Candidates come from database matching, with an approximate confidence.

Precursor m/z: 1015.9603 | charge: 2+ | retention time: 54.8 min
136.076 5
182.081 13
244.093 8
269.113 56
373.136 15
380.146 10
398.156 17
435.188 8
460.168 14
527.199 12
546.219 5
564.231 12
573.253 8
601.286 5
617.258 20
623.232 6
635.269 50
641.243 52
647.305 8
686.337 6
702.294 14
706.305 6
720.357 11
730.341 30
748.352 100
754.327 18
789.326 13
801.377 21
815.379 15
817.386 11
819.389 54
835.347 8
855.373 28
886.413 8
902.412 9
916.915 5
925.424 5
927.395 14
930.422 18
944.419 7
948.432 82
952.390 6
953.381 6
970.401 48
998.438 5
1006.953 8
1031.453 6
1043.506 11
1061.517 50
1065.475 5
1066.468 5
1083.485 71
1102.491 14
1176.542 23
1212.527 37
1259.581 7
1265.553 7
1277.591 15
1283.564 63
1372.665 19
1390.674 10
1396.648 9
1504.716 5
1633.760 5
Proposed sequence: TAFDEAIAELDTLNEESY, probability 0.99
Bond coverage: 14 of 17
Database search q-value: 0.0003
Stretches of unproven order: T1-D4
Annotation: 136.076 is immonium Y, 182.081 is y1, 244.093 is NE internal, 269.113 is y2, 373.136 is NEE internal, 380.146 is y3-H2O, 398.156 is y3, 435.188 is b4, 460.168 is NEES internal, 527.199 is y4, 546.219 is b5-H2O, 564.231 is b5, 617.258 is b6-H2O, 623.232 is y5-H2O, 635.269 is b6, 641.243 is y5, 720.357 is a7, 730.341 is b7-H2O, 748.352 is b7, 754.327 is y6, 801.377 is b8-H2O, 819.389 is b8, 855.373 is y7, 930.422 is b9-H2O, 948.432 is b9, 952.390 is y8-H2O, 953.381 is y8-NH3, 970.401 is y8, 1006.953 is prec-H2O(2+), 1043.506 is b10-H2O, 1061.517 is b10, 1065.475 is y9-H2O, 1066.468 is y9-NH3, 1083.485 is y9, 1176.542 is b11, 1212.527 is y10, 1259.581 is b12-H2O, 1265.553 is y11-H2O, 1277.591 is b12, 1283.564 is y11, 1372.665 is b13-H2O, 1390.674 is b13, 1396.648 is y12, 1504.716 is b14, 1633.760 is b15

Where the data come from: Origin (species): Homo sapiens. Sample details: strain: SH-SY5Y; material: conditioned culture medium (secretome); genotype: wild type; medium: serum-free RPMI. For digestion, trypsin was used. Measured on Orbitrap Fusion (HCD).